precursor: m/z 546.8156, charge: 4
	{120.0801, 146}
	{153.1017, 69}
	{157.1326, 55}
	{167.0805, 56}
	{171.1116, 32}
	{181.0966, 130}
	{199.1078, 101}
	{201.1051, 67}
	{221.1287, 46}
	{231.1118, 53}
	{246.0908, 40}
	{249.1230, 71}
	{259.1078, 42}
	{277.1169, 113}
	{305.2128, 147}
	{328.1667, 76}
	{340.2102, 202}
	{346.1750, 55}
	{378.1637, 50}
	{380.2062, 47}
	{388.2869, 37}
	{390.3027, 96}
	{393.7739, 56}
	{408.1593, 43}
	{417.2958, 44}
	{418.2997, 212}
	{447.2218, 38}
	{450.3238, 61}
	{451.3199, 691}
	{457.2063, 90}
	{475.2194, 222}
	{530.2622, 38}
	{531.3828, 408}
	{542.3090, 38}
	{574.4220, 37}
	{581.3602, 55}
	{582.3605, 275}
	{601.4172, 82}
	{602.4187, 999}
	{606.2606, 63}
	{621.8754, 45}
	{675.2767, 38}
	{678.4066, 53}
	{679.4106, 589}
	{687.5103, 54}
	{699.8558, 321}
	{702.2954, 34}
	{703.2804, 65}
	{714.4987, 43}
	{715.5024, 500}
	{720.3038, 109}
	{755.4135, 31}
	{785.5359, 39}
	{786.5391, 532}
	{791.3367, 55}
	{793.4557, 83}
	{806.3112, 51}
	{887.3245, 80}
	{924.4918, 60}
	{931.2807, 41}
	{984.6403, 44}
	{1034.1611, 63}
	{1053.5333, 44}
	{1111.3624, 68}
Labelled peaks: F immonium at 120.0801; internal PT-CO at 171.1116; internal PT-H2O at 181.0966; internal PT at 199.1078; internal TF-CO at 221.1287; internal TF-H2O at 231.1118; internal MN at 246.0908; internal TF at 249.1230; internal FE-H2O at 259.1078; internal FE at 277.1169; tag ion at 305.2128; internal PTF-H2O at 328.1667; y3++ at 340.2102; internal PTF at 346.1750; internal TFE at 378.1637; a1 at 390.3027; internal FEM at 408.1593; b1 at 418.2997; y1 at 451.3199; internal PTFE at 475.2194; b2 at 531.3828; p-H2O++++ at 542.3090; a3 at 574.4220; y2 at 582.3605; b3 at 602.4187; internal PTFEM at 606.2606; y3 at 679.4106; a4 at 687.5103; y9++ at 699.8558; b4 at 715.5024; internal PTFEMN at 720.3038; b5 at 786.5391; y4 at 793.4557; y5 at 924.4918; b7 at 984.6403; y6 at 1053.5333
Proposed peptide: [TMTpro]-ILALAPTFEMNPMK[TMTpro] (high)
Modifications: a TMTpro tag on the N-terminus and a TMTpro tag on K14
Formula: C88[13C]14H168N18[15N]4O25S2
Calculated mass: 2183.2343 Da
Error: -0.5 ppm
Intensity explained: 82%
Bond coverage: 12 of 13
Organism: Homo sapiens
Stretches of unproven order: P6-T7

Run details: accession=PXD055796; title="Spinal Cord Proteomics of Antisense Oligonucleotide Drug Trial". Organism of origin: Homo sapiens. Conditions of this sample: run type: fraction series; material: spinal cord tissue; extract: high-pH reversed-phase peptide fraction; fraction: 43. Enzyme used for proteolysis: trypsin. Acquisition: HCD on Orbitrap Astral.